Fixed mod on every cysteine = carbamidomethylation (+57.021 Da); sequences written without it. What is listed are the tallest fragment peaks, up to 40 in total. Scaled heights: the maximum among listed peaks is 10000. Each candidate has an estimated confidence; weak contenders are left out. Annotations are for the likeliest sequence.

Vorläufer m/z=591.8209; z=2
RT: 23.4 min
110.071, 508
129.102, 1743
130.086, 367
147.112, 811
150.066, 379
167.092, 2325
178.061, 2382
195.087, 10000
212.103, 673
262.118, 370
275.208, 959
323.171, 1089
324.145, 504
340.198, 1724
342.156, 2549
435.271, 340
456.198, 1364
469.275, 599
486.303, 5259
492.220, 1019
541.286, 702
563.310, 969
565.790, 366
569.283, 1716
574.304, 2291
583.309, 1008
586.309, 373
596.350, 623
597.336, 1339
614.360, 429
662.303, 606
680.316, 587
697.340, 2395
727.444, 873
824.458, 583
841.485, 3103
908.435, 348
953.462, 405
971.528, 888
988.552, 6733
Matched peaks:
147.11 → y1+
275.21 → y2+
486.30 → y4+
614.36 → y5+
727.44 → y6+
841.49 → y7+
988.55 → y8+
563.31 → y9++
195.09 → b2+
342.16 → b3+
456.20 → b4+
569.28 → b5+
697.34 → b6+
908.44 → b8+
129.10 → y1-H2O+
130.09 → y1-NH3+
469.28 → y4-NH3+
597.34 → y5-NH3+
824.46 → y7-NH3+
971.53 → y8-NH3+
324.15 → b3-H2O+
680.32 → b6-NH3+
167.09 → a2+
541.29 → a5+
583.31 → p-NH3++
212.10 → int. PN
262.12 → int. FN
340.20 → int. PNK
110.07 → imm(H)
Top hit: GHFNIQPNKK
Conf.: 99%
Chemical formula: C53H83N17O14; Bonds covered: 8 of 9; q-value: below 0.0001; Protein match: NADH-cytochrome b5 reductase 1 (CYB5R1, Q9UHQ9); Residues: 159-168; Organism: Homo sapiens; Order not fixed by the main ion series: P7-N8

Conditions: Sample organism: Homo sapiens. Conditions of this sample: material: retinal pigment epithelium, organelle-enriched fraction; clinical group: no AMD (Minnesota Grading System stage 1). Protease used: trypsin. Instrument: Orbitrap Fusion Lumos.